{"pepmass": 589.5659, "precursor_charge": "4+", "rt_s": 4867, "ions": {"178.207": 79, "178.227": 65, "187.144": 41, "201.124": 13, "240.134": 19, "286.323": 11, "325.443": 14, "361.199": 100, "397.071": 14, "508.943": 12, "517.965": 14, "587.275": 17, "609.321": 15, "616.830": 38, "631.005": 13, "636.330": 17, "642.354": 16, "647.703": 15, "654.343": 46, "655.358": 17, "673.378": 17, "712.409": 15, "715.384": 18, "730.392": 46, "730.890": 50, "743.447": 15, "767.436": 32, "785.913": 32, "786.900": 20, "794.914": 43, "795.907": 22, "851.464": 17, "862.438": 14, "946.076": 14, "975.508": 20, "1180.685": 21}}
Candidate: (pyro)-QKVDSLLENLEKIEK(gg)EQSK
ID confidence: 45%
Close rivals: (pyro)-QKVDSLLENLEKIEKEQSK(gg), 40%
Localization is not certain.
Neutral mass: 2354.234 Da
Peaks accounted for under the best match:
b2: 240.134
y9++: 616.830
b6-H2O: 636.330
b6: 654.343
y10++: 673.378
y5-H2O: 715.384
y11++: 730.392
y11++ iso1: 730.890
b7: 767.436
y12-H2O++: 785.913
y12++: 794.914
y13++: 851.464
y6: 862.438
y7: 975.508

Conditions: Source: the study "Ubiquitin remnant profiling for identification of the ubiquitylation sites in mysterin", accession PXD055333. The sample was prepared from Homo sapiens. Sample details: strain: HEK293T; material: cells; genotype: mysterin RING finger mutant (H4014N) overexpression; extract: K-ε-GG ubiquitin remnant peptide enrichment. Digest: trypsin. Spectra were acquired by HCD fragmentation; the instrument was Orbitrap Fusion Lumos.